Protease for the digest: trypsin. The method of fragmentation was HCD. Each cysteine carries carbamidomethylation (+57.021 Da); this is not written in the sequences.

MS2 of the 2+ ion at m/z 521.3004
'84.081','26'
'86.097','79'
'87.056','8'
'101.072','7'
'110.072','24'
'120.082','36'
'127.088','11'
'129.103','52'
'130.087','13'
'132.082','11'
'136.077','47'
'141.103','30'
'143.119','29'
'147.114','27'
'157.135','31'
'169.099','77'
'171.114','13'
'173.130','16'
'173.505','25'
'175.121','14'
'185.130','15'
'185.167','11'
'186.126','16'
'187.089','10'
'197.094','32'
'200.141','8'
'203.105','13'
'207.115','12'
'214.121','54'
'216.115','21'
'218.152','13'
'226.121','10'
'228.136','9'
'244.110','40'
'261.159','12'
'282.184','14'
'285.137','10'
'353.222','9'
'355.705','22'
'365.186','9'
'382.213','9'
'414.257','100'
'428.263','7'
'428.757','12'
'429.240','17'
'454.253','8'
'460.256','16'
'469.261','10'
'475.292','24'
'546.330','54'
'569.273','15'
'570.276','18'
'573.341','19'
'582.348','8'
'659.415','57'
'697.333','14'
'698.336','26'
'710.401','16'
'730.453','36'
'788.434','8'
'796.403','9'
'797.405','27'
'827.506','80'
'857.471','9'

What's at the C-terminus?
Lysine, symbol K.

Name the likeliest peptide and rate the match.
ALFHLAQNK
Confidence in the match: 99%

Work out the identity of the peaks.
84.08: Imm-K-NH3 | 86.10: Imm-L/I | 87.06: Imm-N | 101.07: Imm-Q | 110.07: Imm-H | 120.08: Imm-F | 129.10: y1-H2O | 130.09: y1-NH3 | 147.11: y1 | 157.14: a2 | 185.13: b2 | 261.16: y2 | 355.71: y6++ | 429.24: y7++ | 460.26: y4 | 469.26: b4 | 573.34: y5 | 582.35: b5 | 710.40: y6 | 857.47: y7
Looks chimeric with: VNPAIAGSLAK (2+, m/z 520.81): 214.12: b2 | 218.15: y2 | 382.21: b4 | 475.29: y5 | 546.33: y6 | 659.42: y7 | 730.45: y8 | 827.51: y9